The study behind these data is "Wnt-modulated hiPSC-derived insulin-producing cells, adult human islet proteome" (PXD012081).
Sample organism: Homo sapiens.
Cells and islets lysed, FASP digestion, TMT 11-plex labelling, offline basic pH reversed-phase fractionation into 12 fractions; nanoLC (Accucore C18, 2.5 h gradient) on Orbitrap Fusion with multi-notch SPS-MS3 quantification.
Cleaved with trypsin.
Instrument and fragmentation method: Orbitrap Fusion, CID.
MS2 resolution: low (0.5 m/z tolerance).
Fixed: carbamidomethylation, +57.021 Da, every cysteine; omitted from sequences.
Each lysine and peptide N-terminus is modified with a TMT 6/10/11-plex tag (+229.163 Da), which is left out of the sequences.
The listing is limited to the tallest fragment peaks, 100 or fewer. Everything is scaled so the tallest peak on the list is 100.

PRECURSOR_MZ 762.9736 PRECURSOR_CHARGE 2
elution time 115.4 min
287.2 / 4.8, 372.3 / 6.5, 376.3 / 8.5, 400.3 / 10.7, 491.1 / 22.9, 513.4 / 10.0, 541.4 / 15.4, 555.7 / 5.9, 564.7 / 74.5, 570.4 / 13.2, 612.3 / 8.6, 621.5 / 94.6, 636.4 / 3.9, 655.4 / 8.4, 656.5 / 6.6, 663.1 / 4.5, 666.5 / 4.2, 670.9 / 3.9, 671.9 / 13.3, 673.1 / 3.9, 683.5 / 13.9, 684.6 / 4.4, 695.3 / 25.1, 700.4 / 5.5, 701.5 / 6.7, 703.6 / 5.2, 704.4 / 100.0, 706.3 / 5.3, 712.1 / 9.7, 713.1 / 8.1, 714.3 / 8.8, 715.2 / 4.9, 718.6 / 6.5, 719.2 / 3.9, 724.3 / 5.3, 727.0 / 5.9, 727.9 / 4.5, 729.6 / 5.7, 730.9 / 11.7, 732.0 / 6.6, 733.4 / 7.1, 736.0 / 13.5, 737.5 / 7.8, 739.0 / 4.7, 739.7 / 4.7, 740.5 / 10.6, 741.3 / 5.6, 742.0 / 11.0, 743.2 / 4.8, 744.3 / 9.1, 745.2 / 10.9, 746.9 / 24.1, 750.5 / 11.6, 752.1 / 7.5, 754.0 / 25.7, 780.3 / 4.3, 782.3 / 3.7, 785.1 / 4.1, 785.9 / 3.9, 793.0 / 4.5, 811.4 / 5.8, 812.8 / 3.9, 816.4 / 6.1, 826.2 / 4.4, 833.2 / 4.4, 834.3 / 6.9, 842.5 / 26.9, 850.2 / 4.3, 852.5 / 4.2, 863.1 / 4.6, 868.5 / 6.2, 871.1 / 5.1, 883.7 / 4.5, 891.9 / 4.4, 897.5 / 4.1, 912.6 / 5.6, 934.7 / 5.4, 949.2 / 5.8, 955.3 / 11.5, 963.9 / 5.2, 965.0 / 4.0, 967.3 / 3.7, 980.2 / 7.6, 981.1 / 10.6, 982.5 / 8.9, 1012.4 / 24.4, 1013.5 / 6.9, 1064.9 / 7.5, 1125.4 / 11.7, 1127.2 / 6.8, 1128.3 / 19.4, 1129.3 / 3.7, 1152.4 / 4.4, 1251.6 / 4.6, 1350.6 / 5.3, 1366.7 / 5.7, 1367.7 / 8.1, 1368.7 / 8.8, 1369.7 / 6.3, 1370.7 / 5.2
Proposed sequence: GLLGIGAGNVAVVR
Probability correct: 99%
PTMs: only the fixed ones
Elemental formula: C65[13C]4H122N19[15N]O18
Theoretical neutral mass: 1523.9351 Da
Matched intensity: 21%
Species: Homo sapiens
Neutral mass: 1523.933 Da
Residues the ladder does not order: V10-V12, V13-R14
Peak labels: 287.2 b1, 372.3 a2, 400.3 b2, 513.4 b3, 570.4 b4, 655.4 a5, 683.5 b5, 684.6 b5 M+1, 714.3 y7, 715.2 y7 M+1, 740.5 b6, 741.3 b6 M+1, 754.0 p-H2O^2+, 811.4 b7, 842.5 y9, 868.5 b8, 955.3 y10, 982.5 b9, 1012.4 y11, 1013.5 y11 M+1, 1251.6 b12